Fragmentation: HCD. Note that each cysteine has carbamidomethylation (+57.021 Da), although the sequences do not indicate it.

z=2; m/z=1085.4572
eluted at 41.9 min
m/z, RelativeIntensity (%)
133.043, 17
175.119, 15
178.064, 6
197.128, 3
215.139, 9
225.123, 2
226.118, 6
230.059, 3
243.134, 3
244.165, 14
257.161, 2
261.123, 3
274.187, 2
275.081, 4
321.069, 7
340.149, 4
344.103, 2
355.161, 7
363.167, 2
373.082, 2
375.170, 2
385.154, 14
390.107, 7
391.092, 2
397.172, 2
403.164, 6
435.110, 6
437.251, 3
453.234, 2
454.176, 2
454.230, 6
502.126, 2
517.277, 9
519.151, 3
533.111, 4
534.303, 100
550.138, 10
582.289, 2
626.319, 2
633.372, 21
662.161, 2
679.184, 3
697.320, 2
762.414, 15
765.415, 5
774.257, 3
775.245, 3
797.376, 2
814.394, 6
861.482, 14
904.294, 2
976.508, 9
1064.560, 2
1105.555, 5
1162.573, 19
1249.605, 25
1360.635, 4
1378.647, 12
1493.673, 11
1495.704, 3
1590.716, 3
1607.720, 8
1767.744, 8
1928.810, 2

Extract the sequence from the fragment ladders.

The precursor is at m/z 1085.4572, its charge is 2+, and its neutral mass is 2168.900 Da.

y series | from C-terminus | start H2O + H+ (19.018):
y1 175.119: +156.101 = R
y2 274.187: +99.068 = V
y3 437.251: +163.064 = Y
y4 534.303: +97.052 = P
y5 633.372: +99.069 = V
y6 762.414: +129.042 = E
y7 861.482: +99.068 = V
y8 976.508: +115.026 = D
y9 1105.555: +129.047 = E
y10 1162.573: +57.018 = G
y11 1249.605: +87.032 = S
y12 1378.647: +129.042 = E
y13 1493.673: +115.026 = D
y14 1607.720: +114.047 = N
y15 1767.744: +160.024 = C(+57.02)
Remainder from the last y ion to MH+: 402.16 = residues not identified by this step

b ions, from the N-terminus, starting at a proton (1.007):
b2 243.134: +242.127 = a gap that may be E + L/I, or K + N (this step gives no order)
b3 403.164: +160.030 = C(+57.02)

These steps get as far as [242.127]CCNDESGEDVEVPYVR, leaving the gaps open.

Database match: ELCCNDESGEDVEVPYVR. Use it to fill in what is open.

- EL: calculated 242.127, observed 242.127
Total: 2168.899 Da calculated, 2168.900 Da from the precursor.

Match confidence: near certain, 99%
Annotated peaks: 133.043 [immonium C(cam)], 175.119 [y1], 197.128 [int VP], 215.139 [a2], 225.123 [b2-H2O], 243.134 [b2], 257.161 [y2-NH3], 261.123 [int PY], 274.187 [y2], 275.081 [int CN], 321.069 [int CC], 375.170 [a3], 385.154 [b3-H2O], 390.107 [int CND], 403.164 [b3], 435.110 [int CCN], 437.251 [y3], 517.277 [y4-NH3], 519.151 [int CNDE], 534.303 [y4], 550.138 [int CCND], 633.372 [y5], 762.414 [y6], 774.257 [b6-H2O], 775.245 [b6-NH3], 861.482 [y7], 976.508 [y8], 1105.555 [y9], 1162.573 [y10], 1249.605 [y11], 1360.635 [y12-H2O], 1378.647 [y12], 1493.673 [y13], 1607.720 [y14], 1767.744 [y15]